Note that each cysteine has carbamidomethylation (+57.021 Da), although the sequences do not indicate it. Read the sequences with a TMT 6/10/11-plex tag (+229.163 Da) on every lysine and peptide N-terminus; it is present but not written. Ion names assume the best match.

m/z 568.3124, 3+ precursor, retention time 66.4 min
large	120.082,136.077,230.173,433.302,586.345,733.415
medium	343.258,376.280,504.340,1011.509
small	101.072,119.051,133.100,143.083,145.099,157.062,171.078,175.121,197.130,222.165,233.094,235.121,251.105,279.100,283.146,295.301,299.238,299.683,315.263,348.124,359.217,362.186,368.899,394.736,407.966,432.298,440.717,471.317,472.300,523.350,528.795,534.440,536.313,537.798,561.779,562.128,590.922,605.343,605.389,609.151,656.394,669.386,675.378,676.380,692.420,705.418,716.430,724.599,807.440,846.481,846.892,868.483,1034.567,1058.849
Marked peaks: 376.280 -> y1, 433.302 -> y2, 504.340 -> y3, 605.389 -> y4, 692.420 -> y5, 343.258 -> b1, 471.317 -> b2, 586.345 -> b3, 733.415 -> b4, 1011.509 -> b6, 315.263 -> a1, 705.418 -> a4, 251.105 -> internal YD-CO, 279.100 -> internal YD, 101.072 -> imm Q, 120.082 -> imm F, 136.077 -> imm Y, 230.173 -> tag ion
Match: LQDFYDSTAGK
Confidence: very strong
Also possible: nothing close
Formula: C71[13C]8H121N15[15N]2O24
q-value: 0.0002
Source protein: 5'-deoxynucleotidase HDDC2 (Hddc2, Q3SXD3)

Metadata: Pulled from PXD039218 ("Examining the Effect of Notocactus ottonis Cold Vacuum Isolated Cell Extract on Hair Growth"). Experimental condition: organism: Mus musculus; material: skin; treatment: vehicle (propylene glycol, ethanol, water); time: 1 week; fraction: 4. The protein sample was treated with trypsin for digestion. The peptide ions were fragmented by HCD; the mass spectrometer was Q Exactive.